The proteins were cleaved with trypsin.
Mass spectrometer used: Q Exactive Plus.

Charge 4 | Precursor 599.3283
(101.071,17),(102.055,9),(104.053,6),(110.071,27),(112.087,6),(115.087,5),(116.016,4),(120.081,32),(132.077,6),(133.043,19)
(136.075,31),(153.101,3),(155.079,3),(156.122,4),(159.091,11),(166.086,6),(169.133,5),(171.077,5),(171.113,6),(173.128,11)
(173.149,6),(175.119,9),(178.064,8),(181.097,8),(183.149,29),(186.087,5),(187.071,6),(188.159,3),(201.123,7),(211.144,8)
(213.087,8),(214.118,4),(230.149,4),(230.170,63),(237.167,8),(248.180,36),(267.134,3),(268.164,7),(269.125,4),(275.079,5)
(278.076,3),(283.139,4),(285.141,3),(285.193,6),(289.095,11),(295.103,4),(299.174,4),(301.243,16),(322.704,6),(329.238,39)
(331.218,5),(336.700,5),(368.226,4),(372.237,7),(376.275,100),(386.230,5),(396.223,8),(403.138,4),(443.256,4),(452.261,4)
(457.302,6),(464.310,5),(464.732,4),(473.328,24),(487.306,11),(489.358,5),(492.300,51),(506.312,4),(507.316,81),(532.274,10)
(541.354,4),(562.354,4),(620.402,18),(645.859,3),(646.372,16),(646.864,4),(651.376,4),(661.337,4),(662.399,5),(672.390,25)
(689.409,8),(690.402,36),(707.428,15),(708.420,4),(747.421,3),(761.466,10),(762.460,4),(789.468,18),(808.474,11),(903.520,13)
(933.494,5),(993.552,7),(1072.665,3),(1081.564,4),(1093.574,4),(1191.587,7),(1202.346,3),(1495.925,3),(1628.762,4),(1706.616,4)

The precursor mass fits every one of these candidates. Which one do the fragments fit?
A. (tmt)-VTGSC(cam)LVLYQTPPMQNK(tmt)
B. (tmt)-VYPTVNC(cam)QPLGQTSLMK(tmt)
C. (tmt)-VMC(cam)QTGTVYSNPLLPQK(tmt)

B: (tmt)-VYPTVNC(cam)QPLGQTSLMK(tmt).

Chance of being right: 0.99
Explained peaks: 376.275 [y1]; 507.316 [y2]; 230.170 [tag ion]; 492.300 [b2]; 329.238 [b1]; 690.402 [b4]; 136.075 [Imm-Y]; 183.149 [internal-PL-CO]; 672.390 [b4-H2O]; 133.043 [Imm-C(cam)]; 620.402 [y3]; 789.468 [b5]; 101.071 [Imm-Q]; 301.243 [a1]; 707.428 [y4]; 903.520 [b6]; 289.095 [internal-C(cam)Q]; 808.474 [y5]; 173.128 [internal-TV-CO]; 211.144 [internal-PL]; 396.223 [y5-NH3^2+]; 689.409 [y4-H2O]; 201.123 [internal-TV]; 993.552 [y7]; 1191.587 [b8]; 268.164 [internal-PLG]; 104.053 [Imm-M]; 171.113 [internal-LG]; 186.087 [internal-GQ]; 275.079 [internal-NC(cam)]; 464.310 [a2]; 403.138 [internal-NC(cam)Q]; 214.118 [internal-VN]